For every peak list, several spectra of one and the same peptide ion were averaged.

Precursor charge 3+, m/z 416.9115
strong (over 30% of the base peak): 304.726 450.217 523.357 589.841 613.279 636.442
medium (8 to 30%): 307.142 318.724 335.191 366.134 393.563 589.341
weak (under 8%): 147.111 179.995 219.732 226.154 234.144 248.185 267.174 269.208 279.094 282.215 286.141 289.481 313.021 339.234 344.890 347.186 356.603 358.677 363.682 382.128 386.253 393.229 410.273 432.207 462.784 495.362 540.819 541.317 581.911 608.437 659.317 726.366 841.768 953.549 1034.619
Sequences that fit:
1) APKLLIYDTSK: confident, 99%
PTMs: none | Elemental formula: C58H97N13O17 | Residues the ladder does not order: K3-L4
Ion assignments: 147.111 -> y1 | 226.154 -> int. PK | 234.144 -> y2 | 279.094 -> int. YD | 307.142 -> y5^2+ | 318.724 -> b6^2+ | 335.191 -> y3 | 339.234 -> int. PKL | 363.682 -> y6^2+ | 393.229 -> y10^3+ | 410.273 -> b4 | 432.207 -> y4-H2O | 450.217 -> y4 | 495.362 -> a5 | 523.357 -> b5 | 540.819 -> y9^2+ | 541.317 -> y9^2+ 13C | 589.341 -> y10^2+ | 589.841 -> y10^2+ 13C | 608.437 -> a6 | 613.279 -> y5 | 636.442 -> b6 | 726.366 -> y6

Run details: Fragmentation = HCD.